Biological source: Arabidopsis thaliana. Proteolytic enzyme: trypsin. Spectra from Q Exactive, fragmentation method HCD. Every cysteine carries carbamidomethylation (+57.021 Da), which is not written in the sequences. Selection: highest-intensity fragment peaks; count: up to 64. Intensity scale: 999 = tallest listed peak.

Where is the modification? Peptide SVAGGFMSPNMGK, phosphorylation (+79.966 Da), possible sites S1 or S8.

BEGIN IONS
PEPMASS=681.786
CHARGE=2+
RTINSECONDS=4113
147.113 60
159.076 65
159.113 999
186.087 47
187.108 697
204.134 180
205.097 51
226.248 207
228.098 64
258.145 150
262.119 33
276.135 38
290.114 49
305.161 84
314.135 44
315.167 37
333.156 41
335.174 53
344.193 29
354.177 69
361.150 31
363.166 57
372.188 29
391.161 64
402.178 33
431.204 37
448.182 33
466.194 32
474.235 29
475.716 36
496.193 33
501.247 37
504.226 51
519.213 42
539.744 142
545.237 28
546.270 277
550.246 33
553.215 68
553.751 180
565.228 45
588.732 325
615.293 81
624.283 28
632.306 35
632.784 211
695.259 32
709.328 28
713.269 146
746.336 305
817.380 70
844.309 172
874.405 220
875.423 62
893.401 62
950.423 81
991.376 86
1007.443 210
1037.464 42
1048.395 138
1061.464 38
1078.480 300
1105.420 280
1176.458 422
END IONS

Fits S8, not S1: y11++ at 588.732, y10 at 1105.420 and y11 at 1176.458. S8 carries the modification: SVAGGFMS[Phospho]PNMGK.

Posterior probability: 99%
Marked peaks:
147.113 → y1 +K
204.134 → y2 +G
335.174 → y3 +M
546.270 → y5 +PN
713.269 → y6 +S[Phospho]
844.309 → y7 +M
991.376 → y8 +F
496.193 → y8++
1048.395 → y9 +G
1105.420 → y10 +G
553.215 → y10++
1176.458 → y11 +A
588.732 → y11++
187.108 → b2 +SV
258.145 → b3 +A
315.167 → b4 +G
372.188 → b5 +G
431.204 → y4-H2O
615.293 → y6-H3PO4
695.259 → y6-H2O
746.336 → y7-H3PO4
893.401 → y8-H3PO4
950.423 → y9-H3PO4
475.716 → y9-H3PO4++
1007.443 → y10-H3PO4
504.226 → y10-H3PO4++
1078.480 → y11-H3PO4
539.744 → y11-H3PO4++
354.177 → b5-H2O
501.247 → b6-H2O
159.113 → a2
344.193 → a5
186.087 → internal AGG
205.097 → internal GF
262.119 → internal GGF
333.156 → internal AGGF